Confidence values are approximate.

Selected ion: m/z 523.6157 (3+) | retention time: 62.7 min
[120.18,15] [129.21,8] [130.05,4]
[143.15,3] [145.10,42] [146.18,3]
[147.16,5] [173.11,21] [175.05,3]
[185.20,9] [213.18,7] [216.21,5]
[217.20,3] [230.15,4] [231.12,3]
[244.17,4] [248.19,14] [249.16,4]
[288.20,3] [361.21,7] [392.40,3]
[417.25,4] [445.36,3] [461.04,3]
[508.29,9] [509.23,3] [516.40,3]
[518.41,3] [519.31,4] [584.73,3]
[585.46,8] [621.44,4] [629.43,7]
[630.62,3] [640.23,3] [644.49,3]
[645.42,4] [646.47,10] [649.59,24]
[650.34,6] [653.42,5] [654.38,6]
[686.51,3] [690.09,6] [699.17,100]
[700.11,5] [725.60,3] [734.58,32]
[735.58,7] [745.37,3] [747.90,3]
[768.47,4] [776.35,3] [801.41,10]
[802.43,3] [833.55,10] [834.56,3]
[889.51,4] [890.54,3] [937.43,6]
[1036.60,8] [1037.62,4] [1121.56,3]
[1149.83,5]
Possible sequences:
#1 TAVERDEFLFLTK, probability 0.99
Modified residues: none
Molecular formula: C72H113N17O22
Calculated monoisotopic mass: 1567.8246 Da
Error: +0.4 ppm
Share of listed intensity explained: 62%
Fragment annotation: 120.18 (imm. F) | 129.21 (y1-H2O) | 145.10 (a2) | 147.16 (y1) | 173.11 (b2) | 230.15 (y2-H2O) | 244.17 (a3) | 248.19 (y2) | 361.21 (y3) | 508.29 (y4) | 509.23 (y4+i) | 621.44 (y5) | 649.59 (y10²⁺) | 654.38 (b6-H2O) | 699.17 (y11²⁺) | 734.58 (y12²⁺) | 768.47 (y6) | 801.41 (b7) | 802.43 (b7+i)

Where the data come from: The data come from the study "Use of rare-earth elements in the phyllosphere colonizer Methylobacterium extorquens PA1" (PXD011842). organism=Methylorubrum extorquens PA1. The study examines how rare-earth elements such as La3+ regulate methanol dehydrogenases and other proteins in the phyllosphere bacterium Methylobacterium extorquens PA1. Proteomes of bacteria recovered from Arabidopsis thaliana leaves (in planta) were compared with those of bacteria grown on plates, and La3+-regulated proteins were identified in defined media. Sample details: strain: PA1; material: bacterial cells. Digestion of the proteins employed trypsin. Fragment spectra were generated by HCD and measured on Orbitrap Fusion. Fragment masses are of low resolution, good to about 0.5 m/z.